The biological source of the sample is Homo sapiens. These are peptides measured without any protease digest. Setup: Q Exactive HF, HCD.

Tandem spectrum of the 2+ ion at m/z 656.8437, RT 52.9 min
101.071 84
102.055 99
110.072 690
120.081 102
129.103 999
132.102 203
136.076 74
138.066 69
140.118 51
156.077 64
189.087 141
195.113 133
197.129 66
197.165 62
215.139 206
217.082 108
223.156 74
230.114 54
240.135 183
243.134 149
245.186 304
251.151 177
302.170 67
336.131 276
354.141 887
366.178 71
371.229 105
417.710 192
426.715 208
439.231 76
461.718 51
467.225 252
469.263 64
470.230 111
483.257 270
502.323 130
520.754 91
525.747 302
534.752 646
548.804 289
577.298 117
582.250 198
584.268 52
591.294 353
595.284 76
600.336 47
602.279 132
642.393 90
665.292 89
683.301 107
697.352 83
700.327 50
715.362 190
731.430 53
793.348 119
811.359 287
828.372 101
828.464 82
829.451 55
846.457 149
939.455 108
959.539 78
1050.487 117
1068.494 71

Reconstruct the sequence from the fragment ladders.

Since the precursor at m/z 656.8437 has charge 2+, its neutral mass is 1311.673 Da.

The y series is read from the C-terminus and starts from water plus a proton (19.018):
y1 132.102: +113.084 = L/I
y2 245.186: +113.084 = L/I
y4 502.323: +257.137 = a gap that fits E + K, or R + T (order open)
y6 731.430: +229.107 = a gap that fits Q + T (order open)
y7 846.457: +115.027 = D
y8 959.539: +113.082 = L/I
From the last y ion up to MH+: 353.14 = an open gap

The b series goes from the N-terminus, and its starting value is a proton (1.007):
b2 217.082: +216.075 = a gap that fits C + L/I, or D + T, or E + S (order open)
b3 354.141: +137.059 = H
b4 467.225: +113.084 = L/I
b5 582.250: +115.025 = D
b6 683.301: +101.051 = T
b7 811.359: +128.058 = Q
b8 939.455: +128.096 = K
b9 1068.494: +129.039 = E
Whole peptide (MH+, less water) minus the last b ion: 226.18 = tentatively L/I + L/I

Result: <216.075>HLDTQKELL, incomplete where a mass is shown. L = Leu or Ile.

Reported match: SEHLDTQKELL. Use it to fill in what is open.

216.075 = SE (calculated 216.075)
Its calculated mass is 1311.667 Da, and the precursor gives 1311.673.

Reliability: confident, 99%
Matched peaks: 101.071 [imm(Q)], 102.055 [imm(E)], 110.072 [imm(H)], 132.102 [y1], 189.087 [a2], 215.139 [internal EL-CO], 217.082 [b2], 223.156 [internal HL-CO], 230.114 [internal TQ], 243.134 [internal EL], 245.186 [y2], 251.151 [internal HL], 336.131 [b3-H2O], 354.141 [b3], 366.178 [internal HLD], 371.229 [internal KEL], 439.231 [a4], 461.718 [b8-NH3++], 467.225 [b4], 470.230 [b8++], 502.323 [y4], 525.747 [b9-H2O++], 534.752 [b9++], 548.804 [y9++], 582.250 [b5], 591.294 [b10++], 665.292 [b6-H2O], 683.301 [b6], 731.430 [y6], 793.348 [b7-H2O], 811.359 [b7], 846.457 [y7], 939.455 [b8], 959.539 [y8], 1050.487 [b9-H2O], 1068.494 [b9]